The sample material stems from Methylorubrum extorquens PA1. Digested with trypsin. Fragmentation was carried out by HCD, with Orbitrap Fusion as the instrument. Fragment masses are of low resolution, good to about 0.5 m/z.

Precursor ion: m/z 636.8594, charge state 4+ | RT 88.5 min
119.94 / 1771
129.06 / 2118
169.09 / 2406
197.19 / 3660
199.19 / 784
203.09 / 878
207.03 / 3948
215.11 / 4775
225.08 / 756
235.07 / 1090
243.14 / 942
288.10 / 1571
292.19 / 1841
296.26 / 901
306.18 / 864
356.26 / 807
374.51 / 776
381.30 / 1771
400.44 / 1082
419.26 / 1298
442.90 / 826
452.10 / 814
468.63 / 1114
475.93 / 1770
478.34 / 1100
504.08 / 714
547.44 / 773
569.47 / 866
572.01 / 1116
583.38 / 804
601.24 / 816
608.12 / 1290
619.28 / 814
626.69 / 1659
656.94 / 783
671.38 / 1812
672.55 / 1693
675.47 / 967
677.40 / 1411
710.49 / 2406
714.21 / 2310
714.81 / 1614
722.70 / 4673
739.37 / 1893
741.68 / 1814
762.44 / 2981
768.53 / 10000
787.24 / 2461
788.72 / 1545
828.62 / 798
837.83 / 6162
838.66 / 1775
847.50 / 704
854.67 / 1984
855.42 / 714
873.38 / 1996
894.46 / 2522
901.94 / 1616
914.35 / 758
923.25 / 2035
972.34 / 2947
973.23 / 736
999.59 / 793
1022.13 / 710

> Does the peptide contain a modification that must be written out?
None to report.

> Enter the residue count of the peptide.
23 amino acid residues.

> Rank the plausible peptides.
#1 EISSVNKITETEALKLIEQSLAK (prob. 0.99)

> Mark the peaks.
129.06 is y1-18 | 215.11 is a2 | 225.08 is b2-18 | 243.14 is b2 | 572.01 is y10^2 | 675.47 is y6 | 677.40 is y18^3 | 722.70 is y13^2 | 768.53 is y21^3 | 787.24 is y14^2 | 828.62 is y15-18^2 | 837.83 is y15^2 | 894.46 is y16^2